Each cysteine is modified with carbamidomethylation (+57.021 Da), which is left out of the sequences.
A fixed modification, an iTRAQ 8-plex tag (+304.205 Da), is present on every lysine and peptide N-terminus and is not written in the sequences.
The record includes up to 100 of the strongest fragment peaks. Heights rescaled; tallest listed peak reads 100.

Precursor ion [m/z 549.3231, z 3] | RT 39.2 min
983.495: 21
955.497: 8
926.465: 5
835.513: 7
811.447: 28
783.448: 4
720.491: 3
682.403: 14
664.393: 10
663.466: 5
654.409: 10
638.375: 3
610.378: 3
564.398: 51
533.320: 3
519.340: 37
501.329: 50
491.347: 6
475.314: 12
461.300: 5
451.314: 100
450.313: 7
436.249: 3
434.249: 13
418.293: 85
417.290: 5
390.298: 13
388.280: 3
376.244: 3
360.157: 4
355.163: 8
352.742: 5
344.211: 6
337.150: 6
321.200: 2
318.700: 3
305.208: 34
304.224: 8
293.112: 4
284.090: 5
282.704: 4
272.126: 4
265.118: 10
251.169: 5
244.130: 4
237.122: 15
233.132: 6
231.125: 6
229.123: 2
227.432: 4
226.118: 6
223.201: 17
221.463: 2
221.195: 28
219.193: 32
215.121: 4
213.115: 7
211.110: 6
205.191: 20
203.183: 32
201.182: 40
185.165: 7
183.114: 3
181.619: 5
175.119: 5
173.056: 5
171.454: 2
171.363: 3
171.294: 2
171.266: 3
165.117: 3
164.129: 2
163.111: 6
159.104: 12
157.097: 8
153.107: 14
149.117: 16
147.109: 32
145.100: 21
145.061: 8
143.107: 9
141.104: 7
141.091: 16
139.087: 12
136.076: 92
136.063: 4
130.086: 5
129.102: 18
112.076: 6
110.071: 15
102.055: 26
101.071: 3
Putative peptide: LTYEN(deam)GVLK (prob. 0.99)
PTMs: deamidation on N5 | Formula: C61[13C]14H124N16[15N]2O22 | Error: -4.4 ppm | Bond coverage: 8 of 8 | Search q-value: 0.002 | Observed mass: 1644.947 Da | Residues whose order the peaks leave open: none
What each peak is:
y1+ 451.31
y2+ 564.40
y2++ 282.70
y3+ 663.47
y4+ 720.49
y5+ 835.51
b1+ 418.29
b2+ 519.34
b3+ 682.40
b4+ 811.45
b5+ 926.47
b6+ 983.50
b2-H2O+ 501.33
b3-H2O+ 664.39
a1+ 390.30
a2+ 491.35
a3+ 654.41
a4+ 783.45
a6+ 955.50
internal GV-CO 129.10
internal N(deam)G-CO 145.06
internal GV 157.10
internal N(deam)G 173.06
internal TY-CO 237.12
internal TY 265.12
internal YE 293.11
imm(E) 102.06
imm(Y) 136.08
intact tag 305.21

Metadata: Sample from Capra hircus. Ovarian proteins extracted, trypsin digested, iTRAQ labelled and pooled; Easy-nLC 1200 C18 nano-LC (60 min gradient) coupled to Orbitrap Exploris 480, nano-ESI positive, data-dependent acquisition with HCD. Recorded for this sample: strain: Anhui white goat; material: ovary; itraq mix: prepubertal and pubertal ovaries. Protease used: trypsin.